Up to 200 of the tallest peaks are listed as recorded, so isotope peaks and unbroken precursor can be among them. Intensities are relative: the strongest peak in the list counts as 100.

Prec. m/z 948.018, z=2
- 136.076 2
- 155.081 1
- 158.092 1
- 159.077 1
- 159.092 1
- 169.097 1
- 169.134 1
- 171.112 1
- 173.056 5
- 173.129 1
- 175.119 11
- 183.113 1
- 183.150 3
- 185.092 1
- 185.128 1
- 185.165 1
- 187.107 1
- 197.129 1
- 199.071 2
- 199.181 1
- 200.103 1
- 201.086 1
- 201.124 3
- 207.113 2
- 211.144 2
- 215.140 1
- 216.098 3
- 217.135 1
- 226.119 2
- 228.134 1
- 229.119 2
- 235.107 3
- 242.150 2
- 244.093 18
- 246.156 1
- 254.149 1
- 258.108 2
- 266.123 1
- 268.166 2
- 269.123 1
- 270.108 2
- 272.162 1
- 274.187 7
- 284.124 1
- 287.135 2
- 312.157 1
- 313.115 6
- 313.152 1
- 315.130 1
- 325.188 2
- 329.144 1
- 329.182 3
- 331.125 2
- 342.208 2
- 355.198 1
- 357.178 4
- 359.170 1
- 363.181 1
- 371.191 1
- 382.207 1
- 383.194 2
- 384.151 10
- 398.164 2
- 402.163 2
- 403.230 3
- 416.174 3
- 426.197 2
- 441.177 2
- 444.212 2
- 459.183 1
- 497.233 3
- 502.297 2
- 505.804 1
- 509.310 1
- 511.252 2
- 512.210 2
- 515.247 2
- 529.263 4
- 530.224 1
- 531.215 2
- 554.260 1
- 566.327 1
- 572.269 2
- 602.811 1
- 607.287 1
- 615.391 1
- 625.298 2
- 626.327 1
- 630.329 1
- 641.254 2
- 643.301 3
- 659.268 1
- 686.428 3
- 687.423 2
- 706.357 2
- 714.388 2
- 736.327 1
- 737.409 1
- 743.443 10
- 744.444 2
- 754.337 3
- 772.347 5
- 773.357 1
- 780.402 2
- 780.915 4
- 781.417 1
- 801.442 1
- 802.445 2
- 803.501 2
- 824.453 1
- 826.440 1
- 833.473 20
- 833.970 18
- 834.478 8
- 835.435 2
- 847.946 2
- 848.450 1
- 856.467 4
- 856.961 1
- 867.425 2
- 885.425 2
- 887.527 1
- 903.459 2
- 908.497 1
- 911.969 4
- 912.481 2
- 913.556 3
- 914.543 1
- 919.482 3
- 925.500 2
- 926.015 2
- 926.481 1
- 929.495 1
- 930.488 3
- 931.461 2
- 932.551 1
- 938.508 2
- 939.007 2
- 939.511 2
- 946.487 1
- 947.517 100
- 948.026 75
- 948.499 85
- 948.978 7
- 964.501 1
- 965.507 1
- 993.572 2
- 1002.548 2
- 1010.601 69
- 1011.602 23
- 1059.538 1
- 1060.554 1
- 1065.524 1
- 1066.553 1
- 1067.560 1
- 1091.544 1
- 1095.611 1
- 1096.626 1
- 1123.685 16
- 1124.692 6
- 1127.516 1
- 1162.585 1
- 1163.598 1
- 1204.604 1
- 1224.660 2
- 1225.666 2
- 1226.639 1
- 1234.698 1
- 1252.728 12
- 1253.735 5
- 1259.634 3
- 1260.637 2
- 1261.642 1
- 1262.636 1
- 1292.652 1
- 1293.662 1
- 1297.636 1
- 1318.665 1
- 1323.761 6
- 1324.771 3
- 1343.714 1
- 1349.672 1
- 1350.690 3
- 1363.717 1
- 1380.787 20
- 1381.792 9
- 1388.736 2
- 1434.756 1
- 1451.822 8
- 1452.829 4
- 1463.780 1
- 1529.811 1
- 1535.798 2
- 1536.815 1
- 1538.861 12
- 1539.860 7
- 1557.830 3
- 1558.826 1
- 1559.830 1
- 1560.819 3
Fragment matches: 175.119 (y1 +R); 274.187 (y2 +V); 403.230 (y3 +E); 502.297 (y4 +V); 615.391 (y5 +L); 686.428 (y6 +A); 743.443 (y7 +G); 913.556 (y9 +GI); 1010.601 (y10 +P); 505.804 (y10++); 1123.685 (y11 +L); 1252.728 (y12 +E); 1323.761 (y13 +A); 1380.787 (y14 +G); 1451.822 (y15 +A); 1538.861 (y16 +S); 173.056 (b2 +DG); 244.093 (b3 +A); 357.178 (b4 +I); 444.212 (b5 +S); 515.247 (b6 +A); 572.269 (b7 +G); 643.301 (b8 +A); 772.347 (b9 +E); 885.425 (b10 +L); 158.092 (y1-NH3); 993.572 (y10-NH3); 426.197 (b5-H2O); 497.233 (b6-H2O); 554.260 (b7-H2O); 625.298 (b8-H2O); 754.337 (b9-H2O); 867.425 (b10-H2O); 216.098 (a3); 329.182 (a4); 939.007 (parent-H2O++); 155.081 (PG internal); 159.077 (SA internal); 171.112 (GI internal); 173.129 (IS-CO internal); 183.113 (IS-H2O internal); 183.150 (LP-CO internal); 185.128 (AI internal); 200.103 (AGA internal); 201.086 (AE internal); 201.124 (IS internal); 211.144 (LP internal); 228.134 (GIG internal); 229.119 (VE internal); 242.150 (GAI internal); 254.149 (AIS-H2O internal); 258.108 (GAE internal); 268.166 (LPG internal); 272.162 (AIS internal); 287.135 (SAGA internal); 325.188 (PGIG internal); 329.144 (AGAE internal); 371.191 (GAEL internal); 509.310 (PGIGAL internal); 744.444 (y7 13C); 773.357 (b9 13C); 939.511 (parent-H2O++ 13C); 1011.602 (y10 13C); 1124.692 (y11 13C); 1253.735 (y12 13C); 1324.771 (y13 13C); 1381.792 (y14 13C); 1452.829 (y15 13C); 1539.860 (y16 13C)
Proposed peptide: DGAISAGAELPGIGALVEVR (0.99)
Modifications: none
Formula: C82H139N23O28
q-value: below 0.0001
Protein: Helicase (FRAAL0248, Q0RU19)
Residues whose order the peaks leave open: D1-G2, G12-I13

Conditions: The origin of the sample is Frankia alni ACN14a. Protease for the digest: trypsin. Spectra were acquired on Q Exactive.